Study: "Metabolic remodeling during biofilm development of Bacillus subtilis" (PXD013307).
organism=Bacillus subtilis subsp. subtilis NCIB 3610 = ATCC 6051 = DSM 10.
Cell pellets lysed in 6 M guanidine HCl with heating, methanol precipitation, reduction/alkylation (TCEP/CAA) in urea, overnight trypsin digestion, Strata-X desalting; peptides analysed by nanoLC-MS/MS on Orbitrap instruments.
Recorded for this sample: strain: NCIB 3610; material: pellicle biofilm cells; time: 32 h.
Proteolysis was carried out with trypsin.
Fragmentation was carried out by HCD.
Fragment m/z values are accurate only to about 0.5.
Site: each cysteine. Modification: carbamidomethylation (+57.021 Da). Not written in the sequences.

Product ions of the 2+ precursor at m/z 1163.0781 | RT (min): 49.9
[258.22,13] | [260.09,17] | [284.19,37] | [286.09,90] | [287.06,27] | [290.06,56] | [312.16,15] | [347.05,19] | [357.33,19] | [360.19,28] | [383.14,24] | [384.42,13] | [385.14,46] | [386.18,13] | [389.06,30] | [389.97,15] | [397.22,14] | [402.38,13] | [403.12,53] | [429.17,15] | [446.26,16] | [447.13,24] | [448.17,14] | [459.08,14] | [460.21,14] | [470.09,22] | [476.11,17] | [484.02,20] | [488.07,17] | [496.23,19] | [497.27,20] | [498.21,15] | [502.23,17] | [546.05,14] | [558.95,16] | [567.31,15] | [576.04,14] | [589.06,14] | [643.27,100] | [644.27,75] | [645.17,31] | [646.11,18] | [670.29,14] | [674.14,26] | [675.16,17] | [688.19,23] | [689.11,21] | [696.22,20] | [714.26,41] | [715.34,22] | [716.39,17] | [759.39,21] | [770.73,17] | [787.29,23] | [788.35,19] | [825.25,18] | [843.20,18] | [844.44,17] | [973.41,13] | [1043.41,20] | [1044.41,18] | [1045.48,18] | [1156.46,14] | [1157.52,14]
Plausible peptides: {"GEVVCELPVDALAEEAPVYHK": "almost certain, 99%"}
Modified residues: only the fixed ones; Formula: C103H161N25O34S; Mass error: +2.5 ppm; Intensity explained: 32%; Bonds covered: 10 of 20; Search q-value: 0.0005; Protein match: Phosphoribosylformylglycinamidine synthase subunit PurL (purL, P12042)
Peak assignments: {"y(5)": 643.27, "b(3)": 286.09, "b(4)": 385.14, "y(6)": 714.26, "y(2)": 284.19, "b(6)": 674.14, "y(3)": 447.13, "b(7)": 787.29, "y(6)+i": 715.34, "a(7)": 759.39, "y(9)": 1043.41, "y(3)-18": 429.17, "y(10)": 1156.46, "b(4)+i": 386.18}